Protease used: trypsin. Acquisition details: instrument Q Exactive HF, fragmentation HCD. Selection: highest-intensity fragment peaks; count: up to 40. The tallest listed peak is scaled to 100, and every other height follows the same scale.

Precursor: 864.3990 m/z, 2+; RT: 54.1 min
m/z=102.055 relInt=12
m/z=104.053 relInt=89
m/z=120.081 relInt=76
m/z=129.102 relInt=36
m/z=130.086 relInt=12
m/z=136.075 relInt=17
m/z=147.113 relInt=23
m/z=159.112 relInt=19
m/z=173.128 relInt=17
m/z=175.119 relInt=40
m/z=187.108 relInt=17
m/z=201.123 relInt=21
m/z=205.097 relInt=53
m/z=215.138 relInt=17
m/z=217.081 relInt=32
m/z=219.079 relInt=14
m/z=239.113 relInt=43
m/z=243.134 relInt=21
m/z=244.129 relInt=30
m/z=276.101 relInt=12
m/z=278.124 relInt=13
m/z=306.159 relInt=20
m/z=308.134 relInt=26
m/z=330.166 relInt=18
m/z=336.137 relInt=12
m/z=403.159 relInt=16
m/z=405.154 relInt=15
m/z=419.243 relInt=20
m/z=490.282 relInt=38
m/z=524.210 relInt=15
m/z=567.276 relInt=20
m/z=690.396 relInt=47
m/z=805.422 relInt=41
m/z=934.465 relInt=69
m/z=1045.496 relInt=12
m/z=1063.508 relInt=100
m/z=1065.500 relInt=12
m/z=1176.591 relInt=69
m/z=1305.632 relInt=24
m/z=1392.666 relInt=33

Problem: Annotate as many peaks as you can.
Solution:
Imm-E	102.055
Imm-M	104.053
Imm-F	120.081
internal TV-CO	173.128
y1	175.119
internal TV	201.123
b2	205.097
internal EL-CO	215.138
internal SE	217.081
internal MS	219.079
internal EL	243.134
internal GMS	276.101
y2	306.159
internal SEL	330.166
b3	336.137
b4-H2O	405.154
y3	419.243
y4	490.282
y6	690.396
y7	805.422
y8	934.465
y9-H2O	1045.496
y9	1063.508
y10	1176.591
y11	1305.632
y12	1392.666

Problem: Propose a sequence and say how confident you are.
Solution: FGMSELEEDTVALMR
P(correct): 99%

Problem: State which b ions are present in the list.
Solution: b2 and b3.

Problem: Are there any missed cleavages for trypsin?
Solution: Count: 0.

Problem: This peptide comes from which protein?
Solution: DNA topoisomerase (ATP-hydrolyzing) (PCOR1329_LOCUS73647, A0ABN9X5K8, Prorocentrum cordatum), residues 232 to 246 (other genes whose proteins hold it: 1).